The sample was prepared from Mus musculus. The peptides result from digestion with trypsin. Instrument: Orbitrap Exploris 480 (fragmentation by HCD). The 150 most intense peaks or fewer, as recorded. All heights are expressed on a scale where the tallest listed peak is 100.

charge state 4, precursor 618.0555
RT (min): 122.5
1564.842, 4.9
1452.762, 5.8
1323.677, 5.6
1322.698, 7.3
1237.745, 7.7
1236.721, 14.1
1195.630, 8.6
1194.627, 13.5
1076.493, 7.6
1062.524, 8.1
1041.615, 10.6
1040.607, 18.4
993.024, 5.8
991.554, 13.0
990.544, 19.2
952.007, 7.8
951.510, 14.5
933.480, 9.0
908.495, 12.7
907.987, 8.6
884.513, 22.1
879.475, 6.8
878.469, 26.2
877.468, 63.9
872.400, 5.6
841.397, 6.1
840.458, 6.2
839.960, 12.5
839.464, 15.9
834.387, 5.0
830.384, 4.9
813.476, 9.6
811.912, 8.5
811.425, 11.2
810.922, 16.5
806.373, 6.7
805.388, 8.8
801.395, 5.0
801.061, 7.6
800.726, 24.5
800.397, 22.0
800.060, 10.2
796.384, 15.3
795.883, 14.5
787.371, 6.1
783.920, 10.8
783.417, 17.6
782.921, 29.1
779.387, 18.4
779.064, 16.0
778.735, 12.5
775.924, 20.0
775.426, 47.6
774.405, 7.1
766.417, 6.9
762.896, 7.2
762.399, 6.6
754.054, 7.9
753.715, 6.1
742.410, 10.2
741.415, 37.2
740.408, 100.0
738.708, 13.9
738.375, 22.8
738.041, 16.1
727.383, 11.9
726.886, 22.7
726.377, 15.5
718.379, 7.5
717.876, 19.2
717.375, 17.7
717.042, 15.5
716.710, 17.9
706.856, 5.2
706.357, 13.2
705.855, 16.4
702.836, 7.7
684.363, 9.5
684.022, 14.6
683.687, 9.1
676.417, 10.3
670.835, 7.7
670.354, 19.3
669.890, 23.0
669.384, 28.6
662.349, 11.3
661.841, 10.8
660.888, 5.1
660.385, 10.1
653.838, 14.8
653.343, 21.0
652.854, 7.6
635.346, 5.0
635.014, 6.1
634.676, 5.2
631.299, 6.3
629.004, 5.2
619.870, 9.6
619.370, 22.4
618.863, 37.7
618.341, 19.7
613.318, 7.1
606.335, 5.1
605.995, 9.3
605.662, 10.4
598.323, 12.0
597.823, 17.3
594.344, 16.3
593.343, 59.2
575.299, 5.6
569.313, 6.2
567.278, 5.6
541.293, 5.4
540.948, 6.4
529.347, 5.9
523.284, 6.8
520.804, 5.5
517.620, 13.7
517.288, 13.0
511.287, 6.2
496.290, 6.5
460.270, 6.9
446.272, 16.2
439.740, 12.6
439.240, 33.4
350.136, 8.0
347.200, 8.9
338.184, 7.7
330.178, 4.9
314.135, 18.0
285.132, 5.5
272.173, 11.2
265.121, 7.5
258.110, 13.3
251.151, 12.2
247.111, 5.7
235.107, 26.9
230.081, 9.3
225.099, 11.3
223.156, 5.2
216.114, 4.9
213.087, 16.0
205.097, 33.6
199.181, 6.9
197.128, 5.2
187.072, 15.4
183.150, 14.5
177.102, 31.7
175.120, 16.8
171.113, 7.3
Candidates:
#1 AGEYM(+15.99)SHLLEQGFLHFFVTAR (0.99)
PTMs: oxidation on M5; Chemical formula: C114H165N29O31S; Precursor mass error: -0.7 ppm; Bond coverage: 18 of 20; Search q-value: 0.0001; Source protein: Coagulation factor XIII A chain (F13a1, Q8BH61); Location: 592-612; Protein's organism: Mus musculus; Order not fixed by the main ion series: G2-E3, T19-A20
Identified fragments: 740.408 -> y6 | 877.468 -> y7 | 593.343 -> y5 | 741.415 -> y6 isotope | 439.240 -> y7^2+ | 782.921 -> y13^2+ | 878.469 -> y7 isotope | 800.726 -> y20^3+ 2nd isotope | 738.375 -> y18^3+ isotope | 800.397 -> y20^3+ isotope | 653.343 -> y11-17^2+ | 717.876 -> y12-17^2+ | 990.544 -> y8 | 783.417 -> y13^2+ isotope | 597.823 -> y10^2+ | 175.120 -> y1 | 594.344 -> y5 isotope | 446.272 -> y4 | 738.041 -> y18^3+ | 839.464 -> y14^2+ | 726.377 -> y12^2+ | 684.022 -> y17^3+ isotope | 951.510 -> y16^2+ | 738.708 -> y18^3+ 2nd isotope | 1194.627 -> y10 | 258.110 -> b3 | 991.554 -> y8 isotope | 908.495 -> y15^2+ isotope | 439.740 -> y7^2+ isotope | 839.960 -> y14^2+ isotope | 598.323 -> y10^2+ isotope | 662.349 -> y11^2+ isotope | 783.920 -> y13^2+ 2nd isotope | 661.841 -> y11^2+ | 605.662 -> y15^3+ | 800.060 -> y20^3+ | 684.363 -> y17^3+ 2nd isotope | 605.995 -> y15^3+ isotope | 683.687 -> y17^3+ | 347.200 -> y3 | 1195.630 -> y10 isotope | 907.987 -> y15^2+ | 350.136 -> int GEY | 952.007 -> y16^2+ isotope | 338.184 -> int SHL | 801.061 -> y20^3+ 3rd isotope | 652.854 -> y11-18^2+ | 718.379 -> y12-17^2+ isotope | 1322.698 -> y11 | 774.405 -> y13-17^2+ | 879.475 -> y7 2nd isotope | 840.458 -> y14^2+ 2nd isotope | 569.313 -> y9^2+ | 635.014 -> y16^3+ isotope | 634.676 -> y16^3+ | 606.335 -> y15^3+ 2nd isotope | 635.346 -> y16^3+ 2nd isotope | 330.178 -> y3-17 | 1564.842 -> y13